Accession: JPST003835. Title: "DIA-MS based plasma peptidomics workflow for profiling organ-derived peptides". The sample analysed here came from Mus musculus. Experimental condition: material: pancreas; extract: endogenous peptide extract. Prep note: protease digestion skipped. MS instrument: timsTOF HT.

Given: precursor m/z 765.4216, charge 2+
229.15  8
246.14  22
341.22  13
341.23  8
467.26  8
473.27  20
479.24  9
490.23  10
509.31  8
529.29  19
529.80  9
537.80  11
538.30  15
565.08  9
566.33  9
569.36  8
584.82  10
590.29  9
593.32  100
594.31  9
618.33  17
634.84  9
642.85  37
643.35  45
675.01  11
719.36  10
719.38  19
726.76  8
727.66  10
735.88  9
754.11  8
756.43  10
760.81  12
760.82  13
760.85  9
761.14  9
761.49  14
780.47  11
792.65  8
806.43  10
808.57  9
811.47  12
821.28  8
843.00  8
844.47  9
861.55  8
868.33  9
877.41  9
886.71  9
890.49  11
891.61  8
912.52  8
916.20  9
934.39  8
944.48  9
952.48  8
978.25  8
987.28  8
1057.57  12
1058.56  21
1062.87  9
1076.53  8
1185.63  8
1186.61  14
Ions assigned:
246.14 → y2
341.22 → int(LQV)
473.27 → y4
490.23 → b5
529.29 → b11^2
593.32 → b12^2
618.33 → b6
642.85 → b13^2
643.35 → b13^2 M+1
719.38 → b7
756.43 → parent-18^2
811.47 → y8
912.52 → y9
944.48 → b10
1057.57 → b11
1185.63 → b12
Putative peptide: GFGDLKTPAGLQVLN (99%)
Modified residues: none; Precursor mass error: +2.4 ppm; Matched intensity: 44%; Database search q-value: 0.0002; Precursor neutral mass: 1528.829 Da